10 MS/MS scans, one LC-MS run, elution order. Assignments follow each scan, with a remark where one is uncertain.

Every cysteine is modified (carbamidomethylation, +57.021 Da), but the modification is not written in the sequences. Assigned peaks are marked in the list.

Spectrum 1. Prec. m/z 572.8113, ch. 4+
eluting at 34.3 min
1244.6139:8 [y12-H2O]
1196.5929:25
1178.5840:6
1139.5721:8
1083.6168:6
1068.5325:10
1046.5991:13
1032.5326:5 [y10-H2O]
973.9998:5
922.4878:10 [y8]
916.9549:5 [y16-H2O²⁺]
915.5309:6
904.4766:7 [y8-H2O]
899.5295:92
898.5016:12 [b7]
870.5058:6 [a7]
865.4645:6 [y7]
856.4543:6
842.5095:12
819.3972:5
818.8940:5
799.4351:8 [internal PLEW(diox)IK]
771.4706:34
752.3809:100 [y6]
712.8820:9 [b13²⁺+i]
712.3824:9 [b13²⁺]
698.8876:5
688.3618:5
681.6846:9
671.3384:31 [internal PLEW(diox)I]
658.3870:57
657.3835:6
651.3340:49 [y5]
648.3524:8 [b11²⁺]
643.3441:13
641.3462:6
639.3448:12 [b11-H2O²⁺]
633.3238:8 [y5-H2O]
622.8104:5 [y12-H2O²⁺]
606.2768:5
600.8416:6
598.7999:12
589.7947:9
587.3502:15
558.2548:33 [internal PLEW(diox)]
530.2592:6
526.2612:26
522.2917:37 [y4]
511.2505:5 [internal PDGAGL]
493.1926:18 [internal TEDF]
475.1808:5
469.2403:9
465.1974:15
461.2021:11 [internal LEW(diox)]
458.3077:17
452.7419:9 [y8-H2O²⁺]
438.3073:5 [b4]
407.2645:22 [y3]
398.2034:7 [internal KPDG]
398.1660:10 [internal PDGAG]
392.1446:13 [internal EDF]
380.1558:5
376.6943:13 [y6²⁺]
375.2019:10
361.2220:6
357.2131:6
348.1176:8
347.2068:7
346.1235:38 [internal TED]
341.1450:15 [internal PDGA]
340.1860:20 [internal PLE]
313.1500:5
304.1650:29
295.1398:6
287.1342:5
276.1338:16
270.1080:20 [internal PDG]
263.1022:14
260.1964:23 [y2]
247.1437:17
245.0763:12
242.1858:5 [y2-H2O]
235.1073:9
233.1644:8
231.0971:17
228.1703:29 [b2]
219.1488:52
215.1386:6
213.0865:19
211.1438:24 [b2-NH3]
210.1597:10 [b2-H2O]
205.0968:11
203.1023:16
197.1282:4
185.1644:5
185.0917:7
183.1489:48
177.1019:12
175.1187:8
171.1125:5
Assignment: KVPLEW(diox)IKPDGAGLTEDFIK
Match probability: 0.85
Other candidates: something unlisted - 0.15
Monoisotopic mass: 2287.2100 Da
Backbone bonds with an ion: 11 of 19
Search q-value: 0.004
Measured neutral mass: 2287.216 Da
Order not fixed by the main ion series: K1-V2, P3-L4, E5-I7, K8-G11, I19-K20

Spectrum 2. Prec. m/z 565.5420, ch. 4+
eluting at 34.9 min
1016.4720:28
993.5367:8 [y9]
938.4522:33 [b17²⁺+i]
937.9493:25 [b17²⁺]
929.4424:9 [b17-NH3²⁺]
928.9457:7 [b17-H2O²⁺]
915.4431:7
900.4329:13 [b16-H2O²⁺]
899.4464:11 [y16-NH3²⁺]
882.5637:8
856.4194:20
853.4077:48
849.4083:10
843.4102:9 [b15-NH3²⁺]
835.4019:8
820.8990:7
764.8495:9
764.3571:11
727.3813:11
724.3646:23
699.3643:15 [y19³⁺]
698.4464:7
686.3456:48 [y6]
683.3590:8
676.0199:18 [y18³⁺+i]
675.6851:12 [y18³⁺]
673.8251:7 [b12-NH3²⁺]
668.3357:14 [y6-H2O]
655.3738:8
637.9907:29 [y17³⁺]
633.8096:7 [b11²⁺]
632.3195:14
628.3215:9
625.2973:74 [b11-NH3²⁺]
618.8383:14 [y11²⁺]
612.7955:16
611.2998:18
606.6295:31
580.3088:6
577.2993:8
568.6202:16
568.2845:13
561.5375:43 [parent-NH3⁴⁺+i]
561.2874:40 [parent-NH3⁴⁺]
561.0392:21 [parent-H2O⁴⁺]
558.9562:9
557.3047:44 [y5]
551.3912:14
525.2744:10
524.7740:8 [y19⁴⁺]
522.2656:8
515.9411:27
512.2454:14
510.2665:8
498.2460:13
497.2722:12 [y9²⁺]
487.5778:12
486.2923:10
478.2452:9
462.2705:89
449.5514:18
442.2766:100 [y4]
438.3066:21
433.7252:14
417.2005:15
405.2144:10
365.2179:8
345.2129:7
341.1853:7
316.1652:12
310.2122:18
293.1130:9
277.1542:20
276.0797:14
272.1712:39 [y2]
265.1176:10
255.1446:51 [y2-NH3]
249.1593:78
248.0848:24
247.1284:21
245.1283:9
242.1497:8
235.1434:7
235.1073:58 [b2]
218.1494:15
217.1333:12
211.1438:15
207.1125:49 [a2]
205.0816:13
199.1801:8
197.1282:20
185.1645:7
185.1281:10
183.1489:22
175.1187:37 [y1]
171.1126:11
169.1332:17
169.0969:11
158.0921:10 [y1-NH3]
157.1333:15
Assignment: YALPLIQGESRPPIEDGLPR + a calcium ion in place of two protons (+37.947 Da) (site open)
Match probability: 0.90
Other candidates: none
Measured neutral mass: 2258.139 Da

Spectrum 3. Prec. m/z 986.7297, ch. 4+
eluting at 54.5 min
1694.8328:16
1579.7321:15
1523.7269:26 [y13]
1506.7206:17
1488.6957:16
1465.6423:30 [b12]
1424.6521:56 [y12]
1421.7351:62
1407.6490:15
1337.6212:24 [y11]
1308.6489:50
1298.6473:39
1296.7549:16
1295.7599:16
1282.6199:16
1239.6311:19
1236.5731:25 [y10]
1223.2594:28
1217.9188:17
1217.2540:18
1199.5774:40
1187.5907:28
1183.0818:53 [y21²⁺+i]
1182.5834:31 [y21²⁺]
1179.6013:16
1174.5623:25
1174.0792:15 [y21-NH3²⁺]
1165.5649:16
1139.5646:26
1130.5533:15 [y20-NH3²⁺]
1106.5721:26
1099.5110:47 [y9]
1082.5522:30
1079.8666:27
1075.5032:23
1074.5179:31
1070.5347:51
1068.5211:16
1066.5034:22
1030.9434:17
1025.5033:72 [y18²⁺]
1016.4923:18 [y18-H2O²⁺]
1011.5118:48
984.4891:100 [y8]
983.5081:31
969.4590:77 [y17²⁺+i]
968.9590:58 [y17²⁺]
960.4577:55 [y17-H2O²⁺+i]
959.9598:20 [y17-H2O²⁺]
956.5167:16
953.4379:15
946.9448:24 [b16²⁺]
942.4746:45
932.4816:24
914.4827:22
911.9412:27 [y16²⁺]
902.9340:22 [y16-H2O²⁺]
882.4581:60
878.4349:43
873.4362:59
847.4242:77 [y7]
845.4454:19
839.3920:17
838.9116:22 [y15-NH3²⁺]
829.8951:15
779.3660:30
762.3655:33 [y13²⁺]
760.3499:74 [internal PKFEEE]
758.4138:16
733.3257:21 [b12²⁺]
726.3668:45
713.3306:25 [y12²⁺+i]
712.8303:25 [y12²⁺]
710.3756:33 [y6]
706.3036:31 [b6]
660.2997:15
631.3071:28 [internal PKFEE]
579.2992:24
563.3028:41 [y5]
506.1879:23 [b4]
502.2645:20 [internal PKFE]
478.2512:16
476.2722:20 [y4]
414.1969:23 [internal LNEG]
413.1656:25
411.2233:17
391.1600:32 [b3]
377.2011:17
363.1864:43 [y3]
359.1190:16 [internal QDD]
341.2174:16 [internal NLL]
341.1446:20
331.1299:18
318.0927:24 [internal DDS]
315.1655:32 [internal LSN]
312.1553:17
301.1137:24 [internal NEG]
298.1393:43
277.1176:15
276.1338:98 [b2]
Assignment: FQDDSLPKFEEELSNLLNEGLVSTHDHHFSLTDK isolated at M+2
Match probability: 0.90
Other candidates: FQDDSLPKFEEELSN(deam)LLNEGLVSTHDHHFSLTDK isolated at M+1 - 0.10
Monoisotopic mass: 3940.8755 Da
Backbone bonds with an ion: 20 of 33
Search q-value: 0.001
Measured neutral mass: 3942.890 Da (M+2 peak)
Order not fixed by the main ion series: F1-Q2, S5-L6, P7-E12, S14-L16, E19-L21, T32-K34

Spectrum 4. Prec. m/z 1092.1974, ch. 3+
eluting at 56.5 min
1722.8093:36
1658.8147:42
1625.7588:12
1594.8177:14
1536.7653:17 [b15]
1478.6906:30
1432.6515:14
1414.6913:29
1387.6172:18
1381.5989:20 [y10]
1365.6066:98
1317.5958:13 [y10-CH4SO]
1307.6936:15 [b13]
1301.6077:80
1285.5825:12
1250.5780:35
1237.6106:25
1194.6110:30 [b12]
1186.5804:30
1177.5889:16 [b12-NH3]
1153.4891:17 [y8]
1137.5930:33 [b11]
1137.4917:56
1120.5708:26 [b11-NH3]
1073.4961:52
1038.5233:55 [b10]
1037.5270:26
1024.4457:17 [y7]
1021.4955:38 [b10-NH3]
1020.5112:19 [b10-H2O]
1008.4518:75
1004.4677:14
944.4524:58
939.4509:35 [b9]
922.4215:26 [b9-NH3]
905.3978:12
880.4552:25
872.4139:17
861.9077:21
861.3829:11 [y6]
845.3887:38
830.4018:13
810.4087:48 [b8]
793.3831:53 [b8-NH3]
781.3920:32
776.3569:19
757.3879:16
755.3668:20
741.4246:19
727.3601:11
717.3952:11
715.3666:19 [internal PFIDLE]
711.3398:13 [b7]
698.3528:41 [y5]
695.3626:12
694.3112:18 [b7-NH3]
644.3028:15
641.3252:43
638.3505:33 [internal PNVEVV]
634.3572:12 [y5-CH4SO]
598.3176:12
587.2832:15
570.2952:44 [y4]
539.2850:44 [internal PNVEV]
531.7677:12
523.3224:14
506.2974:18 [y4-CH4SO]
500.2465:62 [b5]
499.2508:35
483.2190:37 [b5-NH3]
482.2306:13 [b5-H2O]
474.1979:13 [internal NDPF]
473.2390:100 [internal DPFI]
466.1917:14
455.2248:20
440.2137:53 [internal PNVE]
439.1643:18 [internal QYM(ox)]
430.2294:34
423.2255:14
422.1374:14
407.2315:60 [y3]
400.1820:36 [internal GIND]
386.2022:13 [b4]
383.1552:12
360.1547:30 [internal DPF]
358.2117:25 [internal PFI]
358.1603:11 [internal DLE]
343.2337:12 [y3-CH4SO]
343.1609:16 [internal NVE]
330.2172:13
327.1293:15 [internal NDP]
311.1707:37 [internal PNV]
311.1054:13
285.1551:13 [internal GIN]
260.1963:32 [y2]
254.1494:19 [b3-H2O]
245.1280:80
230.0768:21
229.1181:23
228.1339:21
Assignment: ASLNNPNVEVVGINDPFIDLEYM(diox)QYM(ox)LK
Match probability: 0.85
Other candidates: something unlisted - 0.15
Monoisotopic mass: 3273.5574 Da
Backbone bonds with an ion: 18 of 27
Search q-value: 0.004
Measured neutral mass: 3273.570 Da
Order not fixed by the main ion series: A1-N4, P6-N7, N14-D15, P16-I18, D19-L20, L27-K28

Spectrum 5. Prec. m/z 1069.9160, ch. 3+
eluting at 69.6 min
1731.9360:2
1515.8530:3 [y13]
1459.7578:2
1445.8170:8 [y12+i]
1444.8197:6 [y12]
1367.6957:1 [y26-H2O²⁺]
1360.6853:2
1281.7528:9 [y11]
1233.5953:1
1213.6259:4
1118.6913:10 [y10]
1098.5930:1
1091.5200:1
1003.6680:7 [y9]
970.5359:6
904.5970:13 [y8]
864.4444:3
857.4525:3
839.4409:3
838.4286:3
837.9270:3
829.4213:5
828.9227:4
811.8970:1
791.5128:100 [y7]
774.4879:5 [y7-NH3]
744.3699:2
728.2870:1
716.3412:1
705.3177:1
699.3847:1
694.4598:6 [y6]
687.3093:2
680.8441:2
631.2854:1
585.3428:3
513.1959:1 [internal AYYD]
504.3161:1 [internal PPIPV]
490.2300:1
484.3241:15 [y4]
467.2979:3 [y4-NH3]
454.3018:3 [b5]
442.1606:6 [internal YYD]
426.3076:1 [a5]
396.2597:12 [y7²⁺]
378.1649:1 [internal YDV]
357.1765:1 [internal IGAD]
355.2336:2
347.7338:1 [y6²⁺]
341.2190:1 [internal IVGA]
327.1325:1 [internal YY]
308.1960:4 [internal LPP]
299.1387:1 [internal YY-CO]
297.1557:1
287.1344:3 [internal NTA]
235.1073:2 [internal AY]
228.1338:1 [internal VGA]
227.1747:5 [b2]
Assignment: LIVGAM(ox)GGSAIGADFVNTAYYDVLPPIPVIR isolated at M+2
Match probability: 0.65
Other candidates: LIVGAM(ox)GGSAIGADFVN(deam)TAYYDVLPPIPVIR isolated at M+1 - 0.20
Measured neutral mass: 3206.726 Da (M+2 peak)

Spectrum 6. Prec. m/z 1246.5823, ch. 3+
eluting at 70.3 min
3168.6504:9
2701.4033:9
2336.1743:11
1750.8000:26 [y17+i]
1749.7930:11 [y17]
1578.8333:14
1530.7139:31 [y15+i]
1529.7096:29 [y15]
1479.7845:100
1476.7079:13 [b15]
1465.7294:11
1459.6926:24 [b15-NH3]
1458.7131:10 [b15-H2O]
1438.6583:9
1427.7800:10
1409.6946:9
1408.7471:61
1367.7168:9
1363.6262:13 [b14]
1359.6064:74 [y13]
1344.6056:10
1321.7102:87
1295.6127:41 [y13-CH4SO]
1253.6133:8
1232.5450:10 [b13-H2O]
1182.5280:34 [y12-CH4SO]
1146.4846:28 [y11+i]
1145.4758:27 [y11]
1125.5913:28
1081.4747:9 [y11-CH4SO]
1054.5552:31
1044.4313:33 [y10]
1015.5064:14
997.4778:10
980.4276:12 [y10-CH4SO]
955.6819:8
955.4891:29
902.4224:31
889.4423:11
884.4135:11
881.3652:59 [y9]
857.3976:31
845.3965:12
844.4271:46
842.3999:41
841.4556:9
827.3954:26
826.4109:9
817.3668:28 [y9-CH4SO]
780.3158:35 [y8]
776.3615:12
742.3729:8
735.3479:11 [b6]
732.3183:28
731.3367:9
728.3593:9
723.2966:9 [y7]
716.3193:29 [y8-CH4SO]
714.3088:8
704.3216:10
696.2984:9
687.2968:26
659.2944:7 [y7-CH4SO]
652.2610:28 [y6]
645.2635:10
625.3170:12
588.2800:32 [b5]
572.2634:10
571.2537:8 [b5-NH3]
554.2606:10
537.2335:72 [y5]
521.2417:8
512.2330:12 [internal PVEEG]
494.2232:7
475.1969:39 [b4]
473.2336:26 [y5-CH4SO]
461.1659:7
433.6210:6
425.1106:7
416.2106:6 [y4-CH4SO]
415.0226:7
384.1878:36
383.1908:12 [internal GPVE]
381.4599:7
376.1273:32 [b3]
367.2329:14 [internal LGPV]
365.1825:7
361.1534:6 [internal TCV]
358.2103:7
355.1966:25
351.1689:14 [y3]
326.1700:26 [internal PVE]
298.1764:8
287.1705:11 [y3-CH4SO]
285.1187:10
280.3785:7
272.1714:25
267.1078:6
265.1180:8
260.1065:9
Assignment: NTCVLFGDGSGAALLGPVEEGYGIITTYTGADGEM(ox)GK isolated at M+1
Match probability: 0.90
Other candidates: none
Monoisotopic mass: 3735.7284 Da
Backbone bonds with an ion: 17 of 36
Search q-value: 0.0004
Measured neutral mass: 3736.725 Da (M+1 peak)
Order not fixed by the main ion series: N1-C3, G7-L14, G16-E20, G21-Y22, G23-I24, I25-T26, G33-E34, M35-K37

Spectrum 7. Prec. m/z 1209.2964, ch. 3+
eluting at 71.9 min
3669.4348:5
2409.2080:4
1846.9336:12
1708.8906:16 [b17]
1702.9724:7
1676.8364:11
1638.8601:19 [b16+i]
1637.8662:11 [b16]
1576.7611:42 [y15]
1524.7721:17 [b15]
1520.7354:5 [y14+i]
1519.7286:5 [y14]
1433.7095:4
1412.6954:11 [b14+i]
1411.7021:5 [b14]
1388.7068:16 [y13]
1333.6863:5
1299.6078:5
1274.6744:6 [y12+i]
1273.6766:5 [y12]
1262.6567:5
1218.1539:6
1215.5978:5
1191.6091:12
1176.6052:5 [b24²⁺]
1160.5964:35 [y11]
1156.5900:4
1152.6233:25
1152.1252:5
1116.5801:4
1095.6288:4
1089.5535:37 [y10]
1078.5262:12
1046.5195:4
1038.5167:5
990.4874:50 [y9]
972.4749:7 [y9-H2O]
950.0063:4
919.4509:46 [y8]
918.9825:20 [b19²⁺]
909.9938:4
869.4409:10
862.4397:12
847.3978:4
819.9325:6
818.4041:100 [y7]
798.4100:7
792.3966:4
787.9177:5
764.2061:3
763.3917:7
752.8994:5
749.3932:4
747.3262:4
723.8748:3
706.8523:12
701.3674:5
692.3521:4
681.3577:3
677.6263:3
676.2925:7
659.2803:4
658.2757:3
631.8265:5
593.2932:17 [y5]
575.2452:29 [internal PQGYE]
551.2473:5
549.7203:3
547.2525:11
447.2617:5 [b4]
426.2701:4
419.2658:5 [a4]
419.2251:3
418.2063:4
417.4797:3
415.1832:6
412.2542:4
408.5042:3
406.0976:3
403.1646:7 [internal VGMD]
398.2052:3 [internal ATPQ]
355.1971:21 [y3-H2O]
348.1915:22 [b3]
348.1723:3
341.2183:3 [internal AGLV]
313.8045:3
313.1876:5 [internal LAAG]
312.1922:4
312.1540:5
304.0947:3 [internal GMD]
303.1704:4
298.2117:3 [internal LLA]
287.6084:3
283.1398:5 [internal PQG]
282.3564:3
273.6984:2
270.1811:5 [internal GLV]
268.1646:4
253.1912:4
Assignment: LAYVGDGNNVAHSLLLAAGLVGMDIAVATPQGYEPK isolated at M+1
Match probability: 0.90
Other candidates: none
Monoisotopic mass: 3623.8658 Da
Backbone bonds with an ion: 17 of 35
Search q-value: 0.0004
Measured neutral mass: 3624.867 Da (M+1 peak)
Order not fixed by the main ion series: L1-Y3, G5-L14, A18-G19, L20-V21, P30-Q31, G32-K36

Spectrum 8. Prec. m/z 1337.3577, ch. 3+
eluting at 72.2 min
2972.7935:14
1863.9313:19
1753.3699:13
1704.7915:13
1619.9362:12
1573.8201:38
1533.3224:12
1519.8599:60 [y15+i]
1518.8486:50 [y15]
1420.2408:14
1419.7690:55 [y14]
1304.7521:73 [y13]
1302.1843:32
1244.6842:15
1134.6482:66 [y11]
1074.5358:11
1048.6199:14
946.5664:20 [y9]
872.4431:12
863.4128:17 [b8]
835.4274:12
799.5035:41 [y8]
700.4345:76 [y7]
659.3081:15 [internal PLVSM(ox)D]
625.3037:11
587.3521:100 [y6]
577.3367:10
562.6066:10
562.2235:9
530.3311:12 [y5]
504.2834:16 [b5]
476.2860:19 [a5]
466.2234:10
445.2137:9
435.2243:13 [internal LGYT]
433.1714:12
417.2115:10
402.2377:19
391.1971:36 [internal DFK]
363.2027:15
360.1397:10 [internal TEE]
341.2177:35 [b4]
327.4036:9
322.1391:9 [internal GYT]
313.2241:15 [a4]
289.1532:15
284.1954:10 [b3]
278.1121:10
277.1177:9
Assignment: GILGYTEEPLVSM(ox)DFKGTTFSTVVDGLSTFVIGGNLVK isolated at M+2
Match probability: 0.85
Other candidates: something unlisted - 0.15
Monoisotopic mass: 4007.0489 Da
Backbone bonds with an ion: 13 of 37
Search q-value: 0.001
Measured neutral mass: 4009.051 Da (M+2 peak)
Order not fixed by the main ion series: G1-L3, T6-E8, P9-V23, G26-L27, S28-T29, G34-K38

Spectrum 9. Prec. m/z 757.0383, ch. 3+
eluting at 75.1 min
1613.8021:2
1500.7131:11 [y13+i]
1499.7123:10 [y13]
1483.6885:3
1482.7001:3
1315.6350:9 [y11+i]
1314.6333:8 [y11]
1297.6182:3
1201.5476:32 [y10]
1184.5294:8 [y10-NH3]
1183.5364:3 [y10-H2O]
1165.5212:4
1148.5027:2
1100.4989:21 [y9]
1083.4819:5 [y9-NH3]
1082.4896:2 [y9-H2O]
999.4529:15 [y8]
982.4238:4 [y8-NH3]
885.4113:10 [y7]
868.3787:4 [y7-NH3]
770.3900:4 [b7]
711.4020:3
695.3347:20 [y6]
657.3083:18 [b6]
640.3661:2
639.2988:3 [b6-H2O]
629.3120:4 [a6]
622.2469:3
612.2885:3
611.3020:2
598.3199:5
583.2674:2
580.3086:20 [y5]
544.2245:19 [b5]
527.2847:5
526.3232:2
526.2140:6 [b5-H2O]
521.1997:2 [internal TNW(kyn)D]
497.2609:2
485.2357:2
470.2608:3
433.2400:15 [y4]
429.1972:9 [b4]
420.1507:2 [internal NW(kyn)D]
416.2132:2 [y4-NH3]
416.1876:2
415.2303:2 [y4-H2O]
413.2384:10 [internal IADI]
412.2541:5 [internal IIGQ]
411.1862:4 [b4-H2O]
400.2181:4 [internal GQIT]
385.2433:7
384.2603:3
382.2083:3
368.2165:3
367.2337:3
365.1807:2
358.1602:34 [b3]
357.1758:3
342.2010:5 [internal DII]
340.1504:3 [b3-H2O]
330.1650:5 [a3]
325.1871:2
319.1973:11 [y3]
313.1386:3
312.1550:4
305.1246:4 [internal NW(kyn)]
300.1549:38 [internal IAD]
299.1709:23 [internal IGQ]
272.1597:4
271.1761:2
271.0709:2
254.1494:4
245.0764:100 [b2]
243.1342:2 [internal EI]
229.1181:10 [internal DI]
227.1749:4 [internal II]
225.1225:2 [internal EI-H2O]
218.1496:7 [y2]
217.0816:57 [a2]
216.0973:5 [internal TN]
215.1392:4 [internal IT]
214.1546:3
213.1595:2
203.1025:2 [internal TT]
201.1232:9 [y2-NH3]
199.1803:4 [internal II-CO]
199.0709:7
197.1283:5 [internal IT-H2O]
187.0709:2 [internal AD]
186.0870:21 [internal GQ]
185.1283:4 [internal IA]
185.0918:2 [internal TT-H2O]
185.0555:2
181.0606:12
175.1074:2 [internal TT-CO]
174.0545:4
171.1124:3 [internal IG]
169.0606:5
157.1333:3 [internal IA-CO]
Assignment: DEIADIIGQITTNW(kyn)DFNTAK
Match probability: 0.90
Other candidates: none
Monoisotopic mass: 2268.0910 Da
Backbone bonds with an ion: 16 of 19
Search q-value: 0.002
Measured neutral mass: 2268.093 Da
Order not fixed by the main ion series: D1-E2, G8-Q9, A19-K20

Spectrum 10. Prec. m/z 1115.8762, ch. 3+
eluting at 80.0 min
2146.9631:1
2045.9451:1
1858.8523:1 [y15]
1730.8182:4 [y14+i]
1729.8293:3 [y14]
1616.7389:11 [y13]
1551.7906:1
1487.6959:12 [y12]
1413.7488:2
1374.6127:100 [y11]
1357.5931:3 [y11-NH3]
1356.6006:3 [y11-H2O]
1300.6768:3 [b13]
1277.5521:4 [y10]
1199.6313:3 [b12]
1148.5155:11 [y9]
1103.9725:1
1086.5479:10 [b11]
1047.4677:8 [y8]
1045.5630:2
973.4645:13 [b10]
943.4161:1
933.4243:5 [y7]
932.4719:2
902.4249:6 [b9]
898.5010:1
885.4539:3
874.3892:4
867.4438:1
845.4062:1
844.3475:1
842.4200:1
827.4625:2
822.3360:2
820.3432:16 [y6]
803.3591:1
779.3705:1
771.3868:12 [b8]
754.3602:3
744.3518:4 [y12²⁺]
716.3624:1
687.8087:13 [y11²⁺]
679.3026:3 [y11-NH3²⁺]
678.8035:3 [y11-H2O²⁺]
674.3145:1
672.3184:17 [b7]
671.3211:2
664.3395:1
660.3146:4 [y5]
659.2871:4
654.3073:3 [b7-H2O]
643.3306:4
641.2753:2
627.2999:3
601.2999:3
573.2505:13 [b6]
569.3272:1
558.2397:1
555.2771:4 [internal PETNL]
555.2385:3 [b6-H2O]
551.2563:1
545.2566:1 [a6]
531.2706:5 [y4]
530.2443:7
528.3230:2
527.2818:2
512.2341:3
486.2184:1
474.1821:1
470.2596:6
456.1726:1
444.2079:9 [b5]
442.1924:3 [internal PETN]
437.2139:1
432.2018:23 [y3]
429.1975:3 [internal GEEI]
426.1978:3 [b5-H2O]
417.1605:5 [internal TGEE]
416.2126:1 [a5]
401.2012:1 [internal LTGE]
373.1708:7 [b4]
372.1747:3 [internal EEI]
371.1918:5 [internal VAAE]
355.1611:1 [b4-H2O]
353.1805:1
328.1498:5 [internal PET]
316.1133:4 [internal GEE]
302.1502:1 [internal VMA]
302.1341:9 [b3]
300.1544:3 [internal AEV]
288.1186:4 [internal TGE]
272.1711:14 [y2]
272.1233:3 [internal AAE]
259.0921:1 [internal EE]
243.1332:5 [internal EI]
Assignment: SDVAAEVVMALLTGEEIELPETNLCEVCPR isolated at M+1
Match probability: 0.99
Other candidates: none
Monoisotopic mass: 3343.5986 Da
Backbone bonds with an ion: 25 of 29
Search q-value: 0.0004
Measured neutral mass: 3344.607 Da (M+1 peak)
Order not fixed by the main ion series: S1-V3, G14-E15, P29-R30

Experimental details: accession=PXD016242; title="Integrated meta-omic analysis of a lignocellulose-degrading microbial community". Conditions of this sample: organism: SEM1b microbial consortium (Ruminiclostridium thermocellum, Coprothermobacter proteolyticus, Methanothermobacter thermautotrophicus and others); material: cells from culture; medium: spruce cellulose medium; time: 13 h. Digestion protease: trypsin. Fragmentation by HCD; spectra measured on Q Exactive.